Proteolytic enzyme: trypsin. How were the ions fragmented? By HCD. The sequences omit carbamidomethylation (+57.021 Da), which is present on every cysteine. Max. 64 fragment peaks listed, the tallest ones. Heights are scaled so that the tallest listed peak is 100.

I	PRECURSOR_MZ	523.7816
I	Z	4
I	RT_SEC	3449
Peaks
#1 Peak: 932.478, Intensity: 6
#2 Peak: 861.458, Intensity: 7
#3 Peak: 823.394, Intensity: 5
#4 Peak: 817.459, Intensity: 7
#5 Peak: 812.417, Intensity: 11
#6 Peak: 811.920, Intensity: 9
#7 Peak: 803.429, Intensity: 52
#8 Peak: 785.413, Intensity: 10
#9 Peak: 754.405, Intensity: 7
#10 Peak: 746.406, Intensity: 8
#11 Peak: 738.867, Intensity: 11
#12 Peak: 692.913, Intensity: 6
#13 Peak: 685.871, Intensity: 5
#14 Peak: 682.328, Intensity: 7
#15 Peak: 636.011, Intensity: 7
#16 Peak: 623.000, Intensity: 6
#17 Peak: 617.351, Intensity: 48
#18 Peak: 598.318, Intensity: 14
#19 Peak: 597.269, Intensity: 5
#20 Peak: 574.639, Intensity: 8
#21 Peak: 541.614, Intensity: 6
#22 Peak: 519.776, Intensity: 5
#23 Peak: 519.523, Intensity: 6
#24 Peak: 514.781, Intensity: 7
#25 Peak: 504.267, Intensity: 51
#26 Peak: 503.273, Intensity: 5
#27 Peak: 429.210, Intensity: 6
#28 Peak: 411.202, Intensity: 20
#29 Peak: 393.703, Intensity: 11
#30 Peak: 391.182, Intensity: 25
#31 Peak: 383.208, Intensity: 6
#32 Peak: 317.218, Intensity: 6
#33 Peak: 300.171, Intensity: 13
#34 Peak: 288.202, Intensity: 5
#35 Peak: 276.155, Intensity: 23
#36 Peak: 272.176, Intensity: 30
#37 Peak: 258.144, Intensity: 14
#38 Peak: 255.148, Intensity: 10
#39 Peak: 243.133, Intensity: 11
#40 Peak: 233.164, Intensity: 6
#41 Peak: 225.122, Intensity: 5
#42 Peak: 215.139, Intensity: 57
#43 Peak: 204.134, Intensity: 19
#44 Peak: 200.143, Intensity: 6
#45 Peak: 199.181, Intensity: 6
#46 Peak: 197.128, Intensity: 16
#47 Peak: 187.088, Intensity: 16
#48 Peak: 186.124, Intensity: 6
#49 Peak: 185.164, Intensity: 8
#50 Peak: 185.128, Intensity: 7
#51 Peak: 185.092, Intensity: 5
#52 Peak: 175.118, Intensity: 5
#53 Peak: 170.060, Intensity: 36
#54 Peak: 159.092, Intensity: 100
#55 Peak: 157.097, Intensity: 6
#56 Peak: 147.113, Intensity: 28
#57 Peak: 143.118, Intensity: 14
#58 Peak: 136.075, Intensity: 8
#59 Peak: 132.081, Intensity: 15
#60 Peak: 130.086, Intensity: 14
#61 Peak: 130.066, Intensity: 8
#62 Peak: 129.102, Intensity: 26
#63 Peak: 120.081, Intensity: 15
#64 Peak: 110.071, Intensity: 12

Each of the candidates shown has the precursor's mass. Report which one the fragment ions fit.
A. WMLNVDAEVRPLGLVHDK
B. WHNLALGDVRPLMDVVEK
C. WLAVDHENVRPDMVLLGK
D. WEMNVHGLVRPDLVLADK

The answer is C. Matching the b and y ions to the spectrum gives 2 for A, 3 for B, 13 for C and 2 for D.

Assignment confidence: 99%
Interpreted peaks:
y1: 147.113
y2: 204.134
y3: 317.218
y12 2+: 685.871
y13 2+: 754.405
y13 3+: 503.273
y14 2+: 811.920
y14 3+: 541.614
y15 2+: 861.458
y15 3+: 574.639
y16 3+: 598.318
y17 3+: 636.011
b2: 300.171
y1-H2O: 129.102
y1-NH3: 130.086
y2-H2O: 186.124
b14-NH3 2+: 823.394
a2: 272.176
precursor-NH3 4+: 519.523
H immonium: 110.071
W immonium: 159.092
precursor-NH3 4+ isotope: 519.776
y14 2+ isotope: 812.417